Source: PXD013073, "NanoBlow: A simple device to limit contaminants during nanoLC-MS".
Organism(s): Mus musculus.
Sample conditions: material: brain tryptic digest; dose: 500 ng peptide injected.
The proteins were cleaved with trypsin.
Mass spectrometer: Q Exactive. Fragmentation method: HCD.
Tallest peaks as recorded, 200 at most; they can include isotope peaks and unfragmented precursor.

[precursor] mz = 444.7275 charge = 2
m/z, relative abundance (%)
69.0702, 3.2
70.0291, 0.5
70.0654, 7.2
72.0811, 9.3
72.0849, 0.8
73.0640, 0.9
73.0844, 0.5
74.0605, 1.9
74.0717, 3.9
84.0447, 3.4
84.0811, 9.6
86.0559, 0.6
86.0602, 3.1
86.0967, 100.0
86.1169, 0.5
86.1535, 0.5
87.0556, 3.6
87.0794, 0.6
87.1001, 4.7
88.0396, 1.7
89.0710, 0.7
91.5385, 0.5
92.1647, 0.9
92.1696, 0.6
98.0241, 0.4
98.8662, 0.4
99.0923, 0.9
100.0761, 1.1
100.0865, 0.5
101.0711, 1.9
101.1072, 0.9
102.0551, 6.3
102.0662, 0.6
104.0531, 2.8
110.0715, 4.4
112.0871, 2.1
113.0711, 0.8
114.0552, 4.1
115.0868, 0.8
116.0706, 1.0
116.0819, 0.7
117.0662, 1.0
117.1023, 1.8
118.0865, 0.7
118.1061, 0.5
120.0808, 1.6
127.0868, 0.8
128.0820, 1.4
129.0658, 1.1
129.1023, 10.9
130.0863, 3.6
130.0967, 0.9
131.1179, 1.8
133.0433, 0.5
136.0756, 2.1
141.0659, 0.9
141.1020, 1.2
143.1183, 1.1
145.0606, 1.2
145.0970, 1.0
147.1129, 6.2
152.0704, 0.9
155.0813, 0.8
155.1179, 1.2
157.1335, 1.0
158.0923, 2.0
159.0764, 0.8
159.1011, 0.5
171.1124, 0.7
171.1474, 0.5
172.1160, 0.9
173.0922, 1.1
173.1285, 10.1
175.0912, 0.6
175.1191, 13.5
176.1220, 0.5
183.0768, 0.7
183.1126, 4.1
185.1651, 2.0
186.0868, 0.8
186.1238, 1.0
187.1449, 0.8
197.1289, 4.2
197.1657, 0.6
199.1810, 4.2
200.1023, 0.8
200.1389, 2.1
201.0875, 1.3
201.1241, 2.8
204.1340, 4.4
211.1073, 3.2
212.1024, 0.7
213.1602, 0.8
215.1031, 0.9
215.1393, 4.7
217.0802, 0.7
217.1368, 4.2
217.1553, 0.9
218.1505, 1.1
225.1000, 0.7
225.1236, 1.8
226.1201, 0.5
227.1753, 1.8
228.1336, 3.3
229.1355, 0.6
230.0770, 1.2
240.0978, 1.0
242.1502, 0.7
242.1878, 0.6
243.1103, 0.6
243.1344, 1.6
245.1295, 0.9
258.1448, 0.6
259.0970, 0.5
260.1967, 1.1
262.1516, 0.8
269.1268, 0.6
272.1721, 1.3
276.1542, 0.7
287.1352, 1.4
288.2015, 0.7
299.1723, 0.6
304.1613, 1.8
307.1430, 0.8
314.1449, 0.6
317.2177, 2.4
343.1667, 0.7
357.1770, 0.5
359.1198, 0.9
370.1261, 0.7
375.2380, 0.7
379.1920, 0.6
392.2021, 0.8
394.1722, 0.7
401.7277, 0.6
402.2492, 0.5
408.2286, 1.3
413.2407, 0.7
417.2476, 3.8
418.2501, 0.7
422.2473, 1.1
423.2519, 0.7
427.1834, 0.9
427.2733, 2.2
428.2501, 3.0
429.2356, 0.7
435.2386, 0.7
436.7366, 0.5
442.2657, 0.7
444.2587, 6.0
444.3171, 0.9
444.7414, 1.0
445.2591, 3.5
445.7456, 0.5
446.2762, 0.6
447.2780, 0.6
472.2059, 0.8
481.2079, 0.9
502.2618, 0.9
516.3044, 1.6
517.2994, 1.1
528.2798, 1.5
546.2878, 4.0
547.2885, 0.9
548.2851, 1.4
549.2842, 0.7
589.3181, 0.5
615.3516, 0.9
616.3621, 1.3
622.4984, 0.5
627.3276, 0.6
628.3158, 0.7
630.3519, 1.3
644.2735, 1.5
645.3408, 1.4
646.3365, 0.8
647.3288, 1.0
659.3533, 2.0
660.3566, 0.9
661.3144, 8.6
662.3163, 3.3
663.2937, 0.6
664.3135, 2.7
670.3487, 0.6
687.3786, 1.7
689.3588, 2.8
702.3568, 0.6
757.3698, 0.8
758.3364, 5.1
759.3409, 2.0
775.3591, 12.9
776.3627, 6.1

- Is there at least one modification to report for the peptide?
  No, nothing to report.

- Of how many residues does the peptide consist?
  It has 7 residues.

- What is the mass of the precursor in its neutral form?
  The calculation (m/z − 1.00728) × 2 returns 887.440 Da.

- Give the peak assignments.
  [(175.1191, "y(1) +R"), (304.1613, "y(2) +E"), (417.2476, "y(3) +I"), (546.2878, "y(4) +E"), (661.3144, "y(5) +D"), (775.3591, "y(6) +N"), (228.1336, "b(2) +IN"), (472.2059, "b(4) +DE"), (158.0923, "y(1)-NH3"), (287.1352, "y(2)-NH3"), (528.2798, "y(4)-H2O"), (758.3364, "y(6)-NH3"), (211.1073, "b(2)-NH3"), (200.1389, "a(2)"), (215.1393, "internal EI-CO"), (225.1236, "internal EI-H2O"), (230.0770, "internal ND"), (243.1344, "internal EI"), (359.1198, "internal NDE"), (84.0447, "imm(E-H2O)"), (86.0967, "imm(L/I)"), (87.0556, "imm(N)"), (88.0396, "imm(D)"), (102.0551, "imm(E)"), (112.0871, "imm(R-NH3)"), (176.1220, "y(1) iso1"), (229.1355, "b(2) iso1"), (418.2501, "y(3) iso1"), (547.2885, "y(4) iso1"), (662.3163, "y(5) iso1"), (759.3409, "y(6)-NH3 iso1"), (776.3627, "y(6) iso1")]

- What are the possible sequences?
  #1 INDEIER - near certain

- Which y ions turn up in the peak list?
  y1, y2, y3, y4, y5 and y6.

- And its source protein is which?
  Guanine nucleotide-binding protein G(q) subunit alpha (Gnaq, P21279), residues 21 to 27.

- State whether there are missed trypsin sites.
  No.